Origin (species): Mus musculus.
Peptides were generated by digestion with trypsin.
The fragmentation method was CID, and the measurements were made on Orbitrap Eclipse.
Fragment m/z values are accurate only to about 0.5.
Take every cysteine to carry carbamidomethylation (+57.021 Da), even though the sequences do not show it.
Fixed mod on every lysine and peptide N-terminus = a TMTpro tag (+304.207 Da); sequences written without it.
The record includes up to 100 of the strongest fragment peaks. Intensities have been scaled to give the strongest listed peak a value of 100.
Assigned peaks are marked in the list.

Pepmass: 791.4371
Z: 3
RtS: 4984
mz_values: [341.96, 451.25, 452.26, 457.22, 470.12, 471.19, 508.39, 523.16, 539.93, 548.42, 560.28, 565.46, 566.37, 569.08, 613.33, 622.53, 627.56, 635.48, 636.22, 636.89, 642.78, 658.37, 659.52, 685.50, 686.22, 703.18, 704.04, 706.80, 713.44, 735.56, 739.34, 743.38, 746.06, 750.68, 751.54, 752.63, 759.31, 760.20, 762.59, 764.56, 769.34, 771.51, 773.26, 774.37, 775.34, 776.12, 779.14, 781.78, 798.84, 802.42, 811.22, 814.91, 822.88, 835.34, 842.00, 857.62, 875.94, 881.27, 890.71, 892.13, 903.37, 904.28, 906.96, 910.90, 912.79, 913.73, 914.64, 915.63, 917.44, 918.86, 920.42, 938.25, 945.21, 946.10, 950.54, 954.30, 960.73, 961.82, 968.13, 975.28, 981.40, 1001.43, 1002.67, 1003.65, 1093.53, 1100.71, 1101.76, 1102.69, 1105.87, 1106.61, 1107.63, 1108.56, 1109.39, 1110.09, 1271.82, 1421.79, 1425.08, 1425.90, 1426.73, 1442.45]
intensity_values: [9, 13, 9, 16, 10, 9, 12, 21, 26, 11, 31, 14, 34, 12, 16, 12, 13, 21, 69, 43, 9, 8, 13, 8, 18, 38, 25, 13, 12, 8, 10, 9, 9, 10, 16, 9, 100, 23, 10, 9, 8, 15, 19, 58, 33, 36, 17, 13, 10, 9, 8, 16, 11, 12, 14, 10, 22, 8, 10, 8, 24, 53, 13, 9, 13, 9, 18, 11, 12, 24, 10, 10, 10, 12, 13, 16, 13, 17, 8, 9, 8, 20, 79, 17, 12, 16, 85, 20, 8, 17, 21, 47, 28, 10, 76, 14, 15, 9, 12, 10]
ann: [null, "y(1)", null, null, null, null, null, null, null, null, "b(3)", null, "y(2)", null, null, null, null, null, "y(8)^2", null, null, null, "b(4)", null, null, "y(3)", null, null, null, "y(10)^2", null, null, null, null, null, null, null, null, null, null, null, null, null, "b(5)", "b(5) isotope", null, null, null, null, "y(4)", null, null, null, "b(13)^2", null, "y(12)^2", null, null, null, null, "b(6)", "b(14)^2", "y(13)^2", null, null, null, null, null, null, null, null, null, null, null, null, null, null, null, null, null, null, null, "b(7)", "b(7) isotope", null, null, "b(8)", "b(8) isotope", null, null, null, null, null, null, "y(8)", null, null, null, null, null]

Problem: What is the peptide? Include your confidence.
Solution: VGVVDEVVPEDQVHS(+27.99)K
Conf.: 90%

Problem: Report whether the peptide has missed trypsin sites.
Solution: Zero missed sites.

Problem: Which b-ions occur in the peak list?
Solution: b3, b4, b5, b6, b7, b8, b13 and b14.

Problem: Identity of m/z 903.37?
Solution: Identity of m/z 903.37: b(6) - the first 6 residues (VGVVDE), charge 1+.

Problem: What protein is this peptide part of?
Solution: Enoyl-CoA delta isomerase 1, mitochondrial (Eci1, P42125), residues 207 to 222.